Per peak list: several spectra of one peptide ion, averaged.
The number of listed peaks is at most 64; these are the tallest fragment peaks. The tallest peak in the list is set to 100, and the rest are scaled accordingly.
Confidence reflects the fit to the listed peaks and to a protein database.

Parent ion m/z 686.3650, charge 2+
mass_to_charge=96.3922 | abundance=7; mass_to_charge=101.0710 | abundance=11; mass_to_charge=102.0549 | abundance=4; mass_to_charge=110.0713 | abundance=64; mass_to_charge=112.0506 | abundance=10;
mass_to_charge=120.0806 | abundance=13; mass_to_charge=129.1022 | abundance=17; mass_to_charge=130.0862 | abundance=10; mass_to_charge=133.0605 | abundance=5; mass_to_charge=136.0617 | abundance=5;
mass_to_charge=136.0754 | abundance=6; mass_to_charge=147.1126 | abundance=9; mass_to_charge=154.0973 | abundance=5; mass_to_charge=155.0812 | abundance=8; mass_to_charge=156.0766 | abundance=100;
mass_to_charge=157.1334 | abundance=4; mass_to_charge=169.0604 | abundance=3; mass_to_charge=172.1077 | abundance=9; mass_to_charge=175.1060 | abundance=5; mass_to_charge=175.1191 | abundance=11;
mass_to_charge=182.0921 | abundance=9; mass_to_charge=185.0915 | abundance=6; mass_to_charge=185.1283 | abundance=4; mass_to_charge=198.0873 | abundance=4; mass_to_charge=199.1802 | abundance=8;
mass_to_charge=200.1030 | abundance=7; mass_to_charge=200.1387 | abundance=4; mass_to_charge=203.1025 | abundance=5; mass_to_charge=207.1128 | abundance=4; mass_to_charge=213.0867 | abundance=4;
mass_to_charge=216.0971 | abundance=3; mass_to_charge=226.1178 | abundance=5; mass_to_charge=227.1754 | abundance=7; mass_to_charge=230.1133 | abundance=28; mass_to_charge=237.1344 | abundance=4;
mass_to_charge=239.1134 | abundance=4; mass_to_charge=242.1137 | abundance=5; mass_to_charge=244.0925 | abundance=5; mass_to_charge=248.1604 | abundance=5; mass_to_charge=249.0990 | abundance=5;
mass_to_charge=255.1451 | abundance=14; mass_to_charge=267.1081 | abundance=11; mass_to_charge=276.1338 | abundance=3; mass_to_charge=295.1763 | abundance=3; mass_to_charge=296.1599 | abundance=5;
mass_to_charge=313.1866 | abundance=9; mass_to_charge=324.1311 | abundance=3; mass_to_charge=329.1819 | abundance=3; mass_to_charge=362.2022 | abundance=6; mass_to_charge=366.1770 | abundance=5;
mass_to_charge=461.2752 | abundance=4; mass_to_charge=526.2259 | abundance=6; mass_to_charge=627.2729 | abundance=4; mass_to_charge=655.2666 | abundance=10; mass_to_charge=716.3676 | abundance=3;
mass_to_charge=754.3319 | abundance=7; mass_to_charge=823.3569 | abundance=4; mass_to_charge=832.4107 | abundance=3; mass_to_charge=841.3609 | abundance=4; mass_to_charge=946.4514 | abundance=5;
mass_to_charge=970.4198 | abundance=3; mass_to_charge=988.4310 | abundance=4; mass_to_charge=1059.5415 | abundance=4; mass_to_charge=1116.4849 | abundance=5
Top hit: QALLNDQQVNTK
Probability correct: 0.99
PTMs: none; Chemical formula: C57H98N18O21; Share of listed intensity explained: 21%; Cleavages seen: 8 of 11
Peak identities:
m/z 147.1126: y1
m/z 248.1604: y2
m/z 362.2022: y3
m/z 461.2752: y4
m/z 832.4107: y7
m/z 946.4514: y8
m/z 1059.5415: y9
m/z 200.1030: b2
m/z 313.1866: b3
m/z 129.1022: y1-H2O
m/z 130.0862: y1-NH3
m/z 182.0921: b2-H2O
m/z 295.1763: b3-H2O
m/z 296.1599: b3-NH3
m/z 101.0710: a1
m/z 172.1077: a2

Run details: The origin of the sample is Escherichia coli. The fragments were produced by HCD.